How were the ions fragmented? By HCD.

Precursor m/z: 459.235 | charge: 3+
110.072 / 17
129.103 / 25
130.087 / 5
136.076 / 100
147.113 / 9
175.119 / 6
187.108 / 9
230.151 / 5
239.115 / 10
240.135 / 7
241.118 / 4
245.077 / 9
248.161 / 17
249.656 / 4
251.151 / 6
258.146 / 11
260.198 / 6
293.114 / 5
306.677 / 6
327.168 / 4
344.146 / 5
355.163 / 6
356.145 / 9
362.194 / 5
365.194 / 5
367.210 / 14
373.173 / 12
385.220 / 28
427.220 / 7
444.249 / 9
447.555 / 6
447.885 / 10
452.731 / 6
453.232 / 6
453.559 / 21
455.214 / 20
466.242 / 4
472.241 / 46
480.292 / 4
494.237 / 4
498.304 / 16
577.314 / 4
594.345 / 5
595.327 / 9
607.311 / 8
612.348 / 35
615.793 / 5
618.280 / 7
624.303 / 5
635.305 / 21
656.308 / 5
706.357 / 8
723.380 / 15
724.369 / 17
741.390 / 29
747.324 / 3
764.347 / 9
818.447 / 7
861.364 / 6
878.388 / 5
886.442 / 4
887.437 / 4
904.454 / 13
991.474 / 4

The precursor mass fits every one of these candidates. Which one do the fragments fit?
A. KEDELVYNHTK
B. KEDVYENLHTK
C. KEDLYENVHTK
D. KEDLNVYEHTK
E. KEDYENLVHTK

Candidate B, KEDVYENLHTK. b and y ions with a match: 7 for A, 18 for B, 7 for C, 7 for D and 7 for E.

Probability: 99%
Matched peaks:
147.11	y1 +K
248.16	y2 +T
385.22	y3 +H
498.30	y4 +L
249.66	y4++
612.35	y5 +N
306.68	y5++
741.39	y6 +E
904.45	y7 +Y
452.73	y7++
624.30	y10++ +EDV
258.15	b2 +KE
373.17	b3 +D
472.24	b4 +V
635.31	b5 +Y
764.35	b6 +E
878.39	b7 +N
991.47	b8 +L
129.10	y1-H2O
130.09	y1-NH3
367.21	y3-H2O
480.29	y4-H2O
595.33	y5-NH3
723.38	y6-H2O
724.37	y6-NH3
362.19	y6-H2O++
886.44	y7-H2O
615.79	y10-NH3++
240.14	b2-H2O
241.12	b2-NH3
355.16	b3-H2O
356.15	b3-NH3
455.21	b4-NH3
618.28	b5-NH3
747.32	b6-NH3
861.36	b7-NH3
230.15	a2
444.25	a4
607.31	a5
453.23	precursor-H2O+++
453.56	precursor-NH3+++
239.12	int(HT)
245.08	int(ED)
251.15	int(LH)
293.11	int(YE)
344.15	int(EDV)
365.19	int(NLH)
466.24	int(NLHT)
494.24	int(ENLH)
110.07	imm H
136.08	imm Y
887.44	y7-H2O M+1